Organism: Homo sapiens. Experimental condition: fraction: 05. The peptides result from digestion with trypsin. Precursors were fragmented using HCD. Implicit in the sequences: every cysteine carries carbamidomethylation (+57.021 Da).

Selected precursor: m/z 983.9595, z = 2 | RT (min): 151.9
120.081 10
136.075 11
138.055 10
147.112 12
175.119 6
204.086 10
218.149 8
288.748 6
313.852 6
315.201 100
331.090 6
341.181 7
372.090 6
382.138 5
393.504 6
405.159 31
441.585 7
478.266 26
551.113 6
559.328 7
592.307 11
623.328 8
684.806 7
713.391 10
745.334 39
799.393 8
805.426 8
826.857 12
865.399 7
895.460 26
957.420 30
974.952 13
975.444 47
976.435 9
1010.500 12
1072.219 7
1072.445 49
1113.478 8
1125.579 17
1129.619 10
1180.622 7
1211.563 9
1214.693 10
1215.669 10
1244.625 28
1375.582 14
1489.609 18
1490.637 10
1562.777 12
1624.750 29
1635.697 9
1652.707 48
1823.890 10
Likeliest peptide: CPFPSRPDN[+0.9840]GFVNYPAK (very strong, 99%)
PTMs: deamidation on N9
Theoretical neutral mass: 1965.9043 Da
Error: +0.1 ppm
Explained intensity: 60%
Cleavages seen: 9 of 16
Source protein: Beta-2-glycoprotein 1 (APOH, P02749)
Precursor neutral mass: 1965.904 Da
Residues whose order the peaks leave open: C1-F3, P4-R6, P7-D8, G10-V12
Ions assigned: [(315.201, "y3"), (1072.445, "b9"), (1652.707, "b14"), (975.444, "p-NH3^2+"), (745.334, "b6"), (405.159, "b3"), (957.420, "b8"), (895.460, "y8"), (478.266, "y4"), (974.952, "p-H2O^2+"), (826.857, "b14^2+"), (1562.777, "y14"), (147.112, "y1"), (1010.500, "y9"), (592.307, "y5"), (136.075, "imm Y"), (120.081, "imm F"), (1635.697, "b14-NH3"), (218.149, "y2")]